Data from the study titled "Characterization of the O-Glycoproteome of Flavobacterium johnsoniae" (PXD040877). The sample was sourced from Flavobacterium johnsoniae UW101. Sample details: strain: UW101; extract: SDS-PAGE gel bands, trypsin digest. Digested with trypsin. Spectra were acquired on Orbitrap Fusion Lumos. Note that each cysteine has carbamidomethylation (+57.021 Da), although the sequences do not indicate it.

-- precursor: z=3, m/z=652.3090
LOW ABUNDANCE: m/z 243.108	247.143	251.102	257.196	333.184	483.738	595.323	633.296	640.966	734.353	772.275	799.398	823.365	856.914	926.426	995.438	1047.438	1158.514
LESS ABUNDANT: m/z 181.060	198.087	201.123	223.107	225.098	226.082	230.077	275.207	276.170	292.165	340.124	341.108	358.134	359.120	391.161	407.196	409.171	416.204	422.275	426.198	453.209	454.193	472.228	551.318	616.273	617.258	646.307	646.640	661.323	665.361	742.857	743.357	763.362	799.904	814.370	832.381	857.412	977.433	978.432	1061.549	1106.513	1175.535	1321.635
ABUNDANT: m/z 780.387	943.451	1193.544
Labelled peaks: y9 at 1193.544, y7 at 943.451, y6 at 780.387, y5 at 665.361, b2-17 at 226.082, internal-YK at 292.165, y8 at 1106.513, p-17(3+) at 646.640, b3-17 at 341.108, b3-18 at 340.124, b5-18 at 616.273, b4-18 at 453.209, y3 at 422.275, internal-FK at 276.170, y2 at 275.207, internal-SY-28 at 223.107, b4-17 at 454.193, b9 at 1175.535, p-18(3+) at 646.307, b7-17 at 832.381, y10 at 1321.635, y10(2+) at 661.323, internal-NEF at 391.161, internal-DNE at 359.120, y11(2+) M+1 at 743.357, internal-ND at 230.077, y11(2+) at 742.857, b5-17 at 617.258, y13(2+) M+1 at 857.412, b2-18 at 225.098, y6-17 at 763.362, y12(2+) M+1 at 799.904, y7(2+) at 472.228, b3 at 358.134, y4 at 551.318, b7-18(2+) at 416.204, b9-17 at 1158.514, b8-17 at 995.438, b2 at 243.108, y5(2+) at 333.184, internal-SY at 251.102, y7-17 at 926.426, y12(2+) at 799.398, y13(2+) at 856.914, y2-18 at 257.196
Candidates, best first:
  QNDIYKSYYDNEFKK [0.99]
Mods: none; Precursor error: -2.9 ppm; Cleavages seen: 12 of 14; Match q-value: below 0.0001; Taxon: Flavobacterium johnsoniae; Observed mass: 1953.905 Da